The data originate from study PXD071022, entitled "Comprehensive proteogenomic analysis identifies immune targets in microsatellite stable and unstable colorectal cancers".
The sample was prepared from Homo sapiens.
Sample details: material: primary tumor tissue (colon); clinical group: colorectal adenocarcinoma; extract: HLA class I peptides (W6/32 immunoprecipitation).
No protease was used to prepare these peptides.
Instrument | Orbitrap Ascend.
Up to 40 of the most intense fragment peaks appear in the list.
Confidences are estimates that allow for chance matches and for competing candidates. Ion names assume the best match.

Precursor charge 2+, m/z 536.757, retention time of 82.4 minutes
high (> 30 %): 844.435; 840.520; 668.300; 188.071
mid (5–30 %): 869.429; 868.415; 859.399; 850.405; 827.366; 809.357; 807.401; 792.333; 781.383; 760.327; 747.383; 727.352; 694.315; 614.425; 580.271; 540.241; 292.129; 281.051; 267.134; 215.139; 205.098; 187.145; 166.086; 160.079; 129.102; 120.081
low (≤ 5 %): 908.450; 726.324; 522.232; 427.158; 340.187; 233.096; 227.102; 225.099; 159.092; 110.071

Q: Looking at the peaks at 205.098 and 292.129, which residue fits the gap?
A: The step is 87.031; serine (S) has residue mass 87.032 and matches it.

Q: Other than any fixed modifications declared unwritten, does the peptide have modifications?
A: No modification to report.

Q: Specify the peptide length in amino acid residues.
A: It has 9 residues.

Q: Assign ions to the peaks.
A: 205.098 -> y1 +W; 292.129 -> y2 +S; 225.099 -> b2 +SH; 427.158 -> b4 +DS; 540.241 -> b5 +I; 668.300 -> b6 +Q; 781.383 -> b7 +I; 868.415 -> b8 +S; 522.232 -> b5-H2O; 850.405 -> b8-H2O; 110.071 -> imm H; 159.092 -> imm W

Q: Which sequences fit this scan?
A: SHDSIQISW
Certainty: almost certain
Looks chimeric with: AHEEINITF (2+, m/z 537.27): 166.086 -> y1; 267.134 -> y2; 580.271 -> b5; 694.315 -> b6; 807.401 -> b7; 908.450 -> b8